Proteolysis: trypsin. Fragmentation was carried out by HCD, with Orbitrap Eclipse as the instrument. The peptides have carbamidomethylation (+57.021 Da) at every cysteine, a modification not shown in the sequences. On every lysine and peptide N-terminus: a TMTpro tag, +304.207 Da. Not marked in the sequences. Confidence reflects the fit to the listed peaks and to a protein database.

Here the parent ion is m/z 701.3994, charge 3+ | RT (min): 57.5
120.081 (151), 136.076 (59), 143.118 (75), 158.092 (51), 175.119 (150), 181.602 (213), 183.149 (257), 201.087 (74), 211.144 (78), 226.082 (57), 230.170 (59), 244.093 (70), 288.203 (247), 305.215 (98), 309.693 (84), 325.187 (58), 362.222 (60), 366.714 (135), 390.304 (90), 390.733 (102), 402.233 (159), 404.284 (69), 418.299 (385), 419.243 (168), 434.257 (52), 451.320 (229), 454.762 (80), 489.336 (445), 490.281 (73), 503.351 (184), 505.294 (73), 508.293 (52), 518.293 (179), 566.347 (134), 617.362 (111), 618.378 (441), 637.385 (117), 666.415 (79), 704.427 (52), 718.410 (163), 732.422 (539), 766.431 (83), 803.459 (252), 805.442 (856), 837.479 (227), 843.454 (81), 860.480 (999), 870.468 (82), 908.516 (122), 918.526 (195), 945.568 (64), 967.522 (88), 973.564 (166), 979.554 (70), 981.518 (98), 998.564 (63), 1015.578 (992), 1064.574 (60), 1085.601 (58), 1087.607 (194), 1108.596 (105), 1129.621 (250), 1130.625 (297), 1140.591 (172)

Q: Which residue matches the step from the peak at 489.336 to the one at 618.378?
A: The distance between the peaks is 129.042, which fits the residue mass of glutamate (E), 129.043.

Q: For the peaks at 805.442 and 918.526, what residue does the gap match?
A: For a gap of 113.084, the match is leucine or isoleucine (L/I), with residue mass 113.084.

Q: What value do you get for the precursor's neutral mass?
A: Multiplying (m/z − 1.00728) by 3 gives a neutral mass of 2101.176 Da.

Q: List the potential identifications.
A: LAENAGLNPISTVTELR (0.99)

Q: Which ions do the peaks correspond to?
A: b6 (860.480), y9 (1015.578), y7 (805.442), b4 (732.422), b2 (489.336), b3 (618.378), b1 (418.299), y10 13C (1130.625), internal PI-CO (183.149), b5 (803.459), y10 (1129.621), y2 (288.203), y8 (918.526), b8 (1087.607), y4 (518.293), b7 (973.564), y6 (718.410), y1 (175.119), y5 (617.362), intact tag (305.215), a1 (390.304), b6-NH3 (843.454), internal PI (211.144), internal AE (201.087), internal EN (244.093), a7 (945.568), internal LNP (325.187), internal EN-H2O (226.082), y9++ (508.293), a4 (704.427), y1-NH3 (158.092)

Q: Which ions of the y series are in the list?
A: y1, y2, y4, y5, y6, y7, y8, y9 and y10.

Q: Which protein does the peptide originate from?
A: T-complex protein 1 subunit delta (Cct4, P80315), residues 465 to 481.

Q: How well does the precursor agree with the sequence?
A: A theoretical m/z of 701.3974 puts the error at +2.9 ppm.

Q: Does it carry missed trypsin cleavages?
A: Missed cleavages: none.